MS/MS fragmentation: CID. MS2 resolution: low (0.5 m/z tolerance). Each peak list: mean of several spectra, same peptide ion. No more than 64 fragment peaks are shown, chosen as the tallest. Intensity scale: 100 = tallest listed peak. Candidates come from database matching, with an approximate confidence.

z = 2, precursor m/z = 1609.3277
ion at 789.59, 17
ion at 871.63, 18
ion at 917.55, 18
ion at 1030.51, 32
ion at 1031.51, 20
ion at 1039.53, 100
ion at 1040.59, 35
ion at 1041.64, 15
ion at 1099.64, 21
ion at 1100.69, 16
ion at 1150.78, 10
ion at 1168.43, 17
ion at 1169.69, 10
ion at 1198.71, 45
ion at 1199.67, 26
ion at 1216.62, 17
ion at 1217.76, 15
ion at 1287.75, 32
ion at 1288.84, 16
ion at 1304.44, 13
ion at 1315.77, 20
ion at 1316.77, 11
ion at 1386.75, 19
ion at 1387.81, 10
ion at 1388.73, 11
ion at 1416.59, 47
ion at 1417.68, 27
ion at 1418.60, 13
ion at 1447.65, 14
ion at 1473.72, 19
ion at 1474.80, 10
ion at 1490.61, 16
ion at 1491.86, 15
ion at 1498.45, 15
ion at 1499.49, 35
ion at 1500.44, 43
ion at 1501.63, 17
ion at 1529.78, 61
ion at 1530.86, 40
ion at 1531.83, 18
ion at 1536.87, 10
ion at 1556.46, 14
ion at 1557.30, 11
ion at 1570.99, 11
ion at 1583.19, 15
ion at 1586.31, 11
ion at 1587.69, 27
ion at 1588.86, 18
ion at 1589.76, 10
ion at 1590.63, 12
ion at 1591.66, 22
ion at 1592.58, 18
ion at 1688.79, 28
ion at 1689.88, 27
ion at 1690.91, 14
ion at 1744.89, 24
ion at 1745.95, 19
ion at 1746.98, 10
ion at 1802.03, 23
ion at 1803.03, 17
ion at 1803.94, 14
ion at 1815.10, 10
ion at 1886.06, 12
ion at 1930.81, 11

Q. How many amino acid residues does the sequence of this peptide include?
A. It has 24 residues.

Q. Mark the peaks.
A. y7 1039.53 | y8 1168.43 | y9 1315.77 | y10 1386.75 | y11 1473.72 | y12 1587.69 | y13 1688.79 | y14 1802.03 | y15 1930.81 | b5 917.55 | b6 1030.51 | b8 1216.62 | b9 1287.75 | b10 1416.59 | b11 1529.78 | b13 1744.89 | b7-H2O 1099.64 | b8-H2O 1198.71 | a10 1388.73 | b6 isotope 1031.51 | y7 isotope 1040.59 | b7-H2O isotope 1100.69 | b8 isotope 1217.76 | b9 isotope 1288.84 | y9 isotope 1316.77 | y10 isotope 1387.81 | b10 isotope 1417.68 | y11 isotope 1474.80 | b11 isotope 1530.86 | y12 isotope 1588.86 | y13 isotope 1689.88 | b13 isotope 1745.95 | y14 isotope 1803.03

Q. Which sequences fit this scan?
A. (+304.21)-AFHEQLSVAEITNSAFEPASMMAK(+304.21) 99%

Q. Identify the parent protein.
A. Tubulin alpha-2 chain (TUBA2, B9DGT7), residues 281 to 304; the same sequence is also encoded elsewhere (other genes: 2).

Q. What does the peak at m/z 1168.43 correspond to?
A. The identity of the m/z 1168.43 peak is y8: the last 8 residues (EPASMMAK), charge 1+.

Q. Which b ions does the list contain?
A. b5, b6, b8, b9, b10, b11 and b13.